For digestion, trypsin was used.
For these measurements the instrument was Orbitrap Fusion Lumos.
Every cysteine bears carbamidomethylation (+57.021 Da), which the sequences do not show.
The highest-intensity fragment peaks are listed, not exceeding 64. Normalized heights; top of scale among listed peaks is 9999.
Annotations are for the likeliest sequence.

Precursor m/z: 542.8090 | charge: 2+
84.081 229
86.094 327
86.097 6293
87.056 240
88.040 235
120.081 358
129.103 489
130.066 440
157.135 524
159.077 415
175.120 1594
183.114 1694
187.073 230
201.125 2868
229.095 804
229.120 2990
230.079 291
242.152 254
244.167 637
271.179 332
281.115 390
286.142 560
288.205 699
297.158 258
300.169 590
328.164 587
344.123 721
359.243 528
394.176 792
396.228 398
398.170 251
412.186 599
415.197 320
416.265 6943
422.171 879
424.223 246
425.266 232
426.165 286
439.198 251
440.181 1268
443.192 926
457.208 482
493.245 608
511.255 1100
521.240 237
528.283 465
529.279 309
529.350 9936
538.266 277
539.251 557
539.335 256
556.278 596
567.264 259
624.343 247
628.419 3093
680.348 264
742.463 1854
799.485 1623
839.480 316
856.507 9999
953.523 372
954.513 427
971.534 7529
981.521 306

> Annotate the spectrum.
Imm-L/I	86.097
Imm-N	87.056
Imm-D	88.040
y1	175.120
a2	201.125
GGN internal	229.095
b2	229.120
DGG internal	230.079
LGA internal	242.152
y2-NH3	271.179
b3	286.142
y2	288.205
GGNV internal	328.164
DGGN internal	344.123
y3	359.243
y4	416.265
b5-H2O	439.198
b5-NH3	440.181
b5	457.208
a6	528.283
y5	529.350
b6-H2O	538.266
b6-NH3	539.251
b6	556.278
y6	628.419
y7	742.463
y8	799.485
y9-NH3	839.480
y9	856.507
y10-H2O	953.523
y10-NH3	954.513
y10	971.534

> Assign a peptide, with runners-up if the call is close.
LDGGNVLGALR (almost certain, 99%)